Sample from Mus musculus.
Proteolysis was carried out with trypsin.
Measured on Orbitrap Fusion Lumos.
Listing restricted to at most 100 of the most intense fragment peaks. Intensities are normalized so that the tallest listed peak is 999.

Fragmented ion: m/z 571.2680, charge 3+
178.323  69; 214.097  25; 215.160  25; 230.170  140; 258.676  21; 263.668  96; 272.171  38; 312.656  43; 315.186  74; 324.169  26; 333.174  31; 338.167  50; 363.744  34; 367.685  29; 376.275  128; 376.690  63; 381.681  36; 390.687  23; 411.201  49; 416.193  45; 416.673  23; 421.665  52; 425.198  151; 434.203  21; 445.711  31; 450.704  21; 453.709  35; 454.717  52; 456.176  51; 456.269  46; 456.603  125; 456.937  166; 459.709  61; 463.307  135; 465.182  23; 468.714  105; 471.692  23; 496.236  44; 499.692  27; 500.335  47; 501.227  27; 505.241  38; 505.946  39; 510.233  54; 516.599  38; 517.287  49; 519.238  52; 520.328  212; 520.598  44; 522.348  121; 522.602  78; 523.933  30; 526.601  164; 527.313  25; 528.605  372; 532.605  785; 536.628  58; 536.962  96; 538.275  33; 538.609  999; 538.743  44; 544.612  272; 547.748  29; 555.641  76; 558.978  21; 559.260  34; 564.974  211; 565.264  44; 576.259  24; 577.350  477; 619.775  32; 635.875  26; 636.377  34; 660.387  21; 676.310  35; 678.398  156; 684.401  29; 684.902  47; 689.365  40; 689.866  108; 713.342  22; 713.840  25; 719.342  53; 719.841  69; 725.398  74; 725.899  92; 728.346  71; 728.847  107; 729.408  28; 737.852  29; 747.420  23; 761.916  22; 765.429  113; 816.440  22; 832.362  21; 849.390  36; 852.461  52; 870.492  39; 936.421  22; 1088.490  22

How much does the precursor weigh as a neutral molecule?
Evaluating 3 × (m/z − 1.00728) gives 1710.782 Da.

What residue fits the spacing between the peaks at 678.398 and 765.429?
The interval measures 87.031 and matches serine (S), residue mass 87.032.

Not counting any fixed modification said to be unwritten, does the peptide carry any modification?
Yes. Modification entry: a TMT 6/10/11-plex tag on the N-terminus, phosphorylation on S3, methylthio (MMTS) blocking on C4 and a TMT 6/10/11-plex tag on K12.

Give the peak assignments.
538.609 is p-H3PO4(3+), 577.350 is y4, 520.328 is y3, 678.398 is y5, 425.198 is b6-H3PO4(2+), 230.170 is intact tag, 463.307 is y2, 376.275 is y1, 765.429 is y6, 468.714 is b7-H3PO4(2+), 263.668 is b3-H3PO4(2+), 519.238 is b8-H3PO4(2+), 421.665 is b5-H2O(2+), 852.461 is y7, 338.167 is b4-H3PO4(2+), 565.264 is p-H2O(3+), 312.656 is b3(2+), 849.390 is b6-H3PO4, 381.681 is b5-H3PO4(2+), 619.775 is b11-H3PO4(2+), 547.748 is b9-H3PO4(2+), 576.259 is b10-H3PO4(2+), 465.182 is b6-H2O(2+), 747.420 is y6-H2O, 936.421 is b7-H3PO4, 1088.490 is y9, 660.387 is y5-H2O

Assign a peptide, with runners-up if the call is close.
[TMT6plex]-RAS[Phospho]C[Methylthio]SSSTGGSK[TMT6plex]
Confidence: good
Lower-ranked matches: nothing close

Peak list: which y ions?
y1, y2, y3, y4, y5, y6, y7 and y9.